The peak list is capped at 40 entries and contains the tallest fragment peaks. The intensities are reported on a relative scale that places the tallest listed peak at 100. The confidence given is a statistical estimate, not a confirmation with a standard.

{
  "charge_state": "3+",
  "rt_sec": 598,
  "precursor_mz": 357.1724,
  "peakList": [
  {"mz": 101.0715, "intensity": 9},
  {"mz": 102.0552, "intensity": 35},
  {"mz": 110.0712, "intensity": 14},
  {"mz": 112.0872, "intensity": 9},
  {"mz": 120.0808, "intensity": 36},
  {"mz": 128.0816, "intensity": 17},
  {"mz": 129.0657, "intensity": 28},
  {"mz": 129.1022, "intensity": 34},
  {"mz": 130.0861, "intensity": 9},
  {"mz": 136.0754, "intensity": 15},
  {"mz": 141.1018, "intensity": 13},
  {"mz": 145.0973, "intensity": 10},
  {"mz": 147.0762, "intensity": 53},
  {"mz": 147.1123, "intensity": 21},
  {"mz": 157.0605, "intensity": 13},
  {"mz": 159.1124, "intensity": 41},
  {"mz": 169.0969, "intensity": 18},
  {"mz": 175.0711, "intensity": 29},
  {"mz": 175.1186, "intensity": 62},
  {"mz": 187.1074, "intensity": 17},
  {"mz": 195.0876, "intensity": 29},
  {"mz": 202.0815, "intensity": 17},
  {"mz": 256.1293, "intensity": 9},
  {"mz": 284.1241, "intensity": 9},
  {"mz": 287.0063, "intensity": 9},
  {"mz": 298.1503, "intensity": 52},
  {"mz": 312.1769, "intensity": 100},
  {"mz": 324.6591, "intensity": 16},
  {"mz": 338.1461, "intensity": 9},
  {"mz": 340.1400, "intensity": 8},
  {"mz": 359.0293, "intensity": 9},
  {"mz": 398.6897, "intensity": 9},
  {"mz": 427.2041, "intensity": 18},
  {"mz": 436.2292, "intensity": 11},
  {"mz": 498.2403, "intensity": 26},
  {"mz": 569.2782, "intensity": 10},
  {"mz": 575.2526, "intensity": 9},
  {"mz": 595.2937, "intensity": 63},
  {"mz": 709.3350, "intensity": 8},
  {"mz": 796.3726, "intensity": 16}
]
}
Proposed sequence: SSVSNPADHR
Chance of being right: 0.99
Also possible: n/a
PTMs: none
Theoretical neutral mass: 1068.4948 Da
Share of listed intensity explained: 65%
Bonds covered: 8 of 9
Protein match: LysM domain-containing protein (AXG93_4448s1050, A0A176VD03)
Fragment assignments: 110.0712 immonium H, 112.0872 immonium R-NH3, 141.1018 int. PA-CO, 147.0762 a2, 157.0605 b2-H2O, 159.1124 int. SV-CO, 169.0969 int. PA, 175.0711 b2, 175.1186 y1, 187.1074 int. SV, 202.0815 int. SN, 256.1293 b3-H2O, 284.1241 int. PAD, 298.1503 y5^2+, 312.1769 y2, 398.6897 y7^2+, 427.2041 y3, 498.2403 y4, 595.2937 y5, 709.3350 y6, 796.3726 y7

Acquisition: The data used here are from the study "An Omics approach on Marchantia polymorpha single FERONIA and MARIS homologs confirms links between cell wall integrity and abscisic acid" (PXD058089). Species: Marchantia polymorpha. The sample: run type: fraction series; material: thallus with rhizoids; pooled conditions: Tak-1, Tak-2, Mpfer-1, Mpmri-1; extract: strong cation exchange fractionation; fraction: SCX fraction 7. The digesting enzyme was trypsin. Instrument: Q Exactive Plus, HCD.